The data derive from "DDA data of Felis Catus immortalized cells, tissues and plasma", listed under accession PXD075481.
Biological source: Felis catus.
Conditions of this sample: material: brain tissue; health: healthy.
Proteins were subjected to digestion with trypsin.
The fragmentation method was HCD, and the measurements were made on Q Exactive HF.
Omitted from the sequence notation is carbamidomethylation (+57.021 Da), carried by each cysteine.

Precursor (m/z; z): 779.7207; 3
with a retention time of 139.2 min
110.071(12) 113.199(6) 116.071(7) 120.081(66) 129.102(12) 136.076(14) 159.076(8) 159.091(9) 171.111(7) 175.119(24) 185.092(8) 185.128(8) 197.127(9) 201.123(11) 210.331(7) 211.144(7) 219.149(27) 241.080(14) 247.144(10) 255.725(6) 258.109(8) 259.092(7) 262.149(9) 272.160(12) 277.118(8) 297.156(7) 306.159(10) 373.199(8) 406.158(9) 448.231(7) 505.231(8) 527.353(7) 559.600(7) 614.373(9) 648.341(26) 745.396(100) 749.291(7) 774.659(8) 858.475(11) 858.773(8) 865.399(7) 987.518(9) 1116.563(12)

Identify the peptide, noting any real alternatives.
1) VFEEFNVDLQEELPSLWSR | very high, 99%

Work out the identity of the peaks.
{"745.396": "y_6", "120.081": "imm. F", "219.149": "a_2", "648.341": "y_5", "175.119": "y_1", "241.080": "int. EE-H2O", "1116.563": "y_9", "272.160": "y_4-H2O²⁺", "201.123": "int. SL", "858.475": "y_7", "247.144": "b_2", "159.091": "imm. W", "987.518": "y_8", "406.158": "int. FEE", "262.149": "y_2", "258.109": "int. QE", "185.092": "int. PS", "373.199": "y_6²⁺", "277.118": "int. FE", "505.231": "b_4", "865.399": "b_7", "448.231": "y_3", "211.144": "int. LP", "259.092": "int. EE"}

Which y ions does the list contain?
y1, y2, y3, y5, y6, y7, y8 and y9.

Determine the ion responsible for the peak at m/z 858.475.
At m/z 858.475 the ion is y_7, which denotes the last 7 residues (LPSLWSR), charge 1+.

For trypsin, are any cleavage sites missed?
None.

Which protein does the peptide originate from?
Amphiphysin (AMPH, A0ABI7X3D8), residues 179 to 197.